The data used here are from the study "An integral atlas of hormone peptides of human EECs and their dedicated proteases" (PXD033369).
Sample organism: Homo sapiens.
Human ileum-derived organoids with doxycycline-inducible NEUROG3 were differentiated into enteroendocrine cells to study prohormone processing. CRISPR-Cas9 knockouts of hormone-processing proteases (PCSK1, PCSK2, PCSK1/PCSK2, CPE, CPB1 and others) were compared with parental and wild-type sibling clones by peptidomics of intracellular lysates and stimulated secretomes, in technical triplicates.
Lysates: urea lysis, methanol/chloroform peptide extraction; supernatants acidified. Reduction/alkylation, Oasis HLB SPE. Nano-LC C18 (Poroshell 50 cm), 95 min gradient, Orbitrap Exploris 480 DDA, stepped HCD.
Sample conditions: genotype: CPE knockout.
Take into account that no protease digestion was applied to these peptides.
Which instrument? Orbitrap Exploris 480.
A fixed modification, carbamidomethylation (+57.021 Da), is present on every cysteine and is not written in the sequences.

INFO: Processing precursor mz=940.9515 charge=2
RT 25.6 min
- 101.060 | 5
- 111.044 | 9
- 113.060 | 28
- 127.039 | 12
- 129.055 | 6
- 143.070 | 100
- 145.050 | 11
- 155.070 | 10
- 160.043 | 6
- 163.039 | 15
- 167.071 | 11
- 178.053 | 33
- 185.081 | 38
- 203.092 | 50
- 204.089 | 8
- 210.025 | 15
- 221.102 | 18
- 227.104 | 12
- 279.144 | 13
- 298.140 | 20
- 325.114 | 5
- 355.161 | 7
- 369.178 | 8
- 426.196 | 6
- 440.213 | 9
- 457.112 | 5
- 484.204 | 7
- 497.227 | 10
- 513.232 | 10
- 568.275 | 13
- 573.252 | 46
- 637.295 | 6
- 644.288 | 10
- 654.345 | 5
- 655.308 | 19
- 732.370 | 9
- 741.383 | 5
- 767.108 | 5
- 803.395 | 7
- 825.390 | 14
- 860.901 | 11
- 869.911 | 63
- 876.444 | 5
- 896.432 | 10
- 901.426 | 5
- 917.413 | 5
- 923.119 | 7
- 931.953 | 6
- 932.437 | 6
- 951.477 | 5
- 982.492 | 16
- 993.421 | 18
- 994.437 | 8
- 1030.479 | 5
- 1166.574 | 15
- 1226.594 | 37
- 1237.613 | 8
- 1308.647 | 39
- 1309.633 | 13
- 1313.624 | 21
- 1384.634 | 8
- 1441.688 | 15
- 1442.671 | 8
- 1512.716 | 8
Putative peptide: AAPEAGASPVEKEAPAEGEA
Confidence in the match: 0.99
Close rivals: none found
Mods: none
Molecular formula: C79H125N21O32
Precursor error: +4.5 ppm
Cleavages seen: 11 of 19
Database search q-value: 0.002
Source protein: Myristoylated alanine-rich C-kinase substrate (MARCKS, P29966)
Protein's organism: Homo sapiens
Precursor neutral mass: 1879.888 Da
Fragment assignments:
| m/z | ion |
|---|---|
| 869.911 | y18^2 |
| 573.252 | y6 |
| 1308.647 | b14 |
| 1226.594 | y12 |
| 1313.624 | y13 |
| 298.140 | internal-APE |
| 655.308 | b8 |
| 1441.688 | y15 |
| 568.275 | b7 |
| 860.901 | y18-18^2 |
| 896.432 | b19^2 |
| 513.232 | internal-PEAGAS |
| 644.288 | y7 |
| 440.213 | b5 |
| 369.178 | b4 |
| 1512.716 | y16 |
| 1237.613 | b13 |
| 484.204 | internal-PAEGE |
| 803.395 | b17^2 |
| 355.161 | internal-PEAG |
| 637.295 | b8-18 |
| 931.953 | prec-18^2 |
| 932.437 | prec-17^2 |
| 901.426 | y9 |
| 654.345 | internal-PVEKEA |
| 1030.479 | y10 |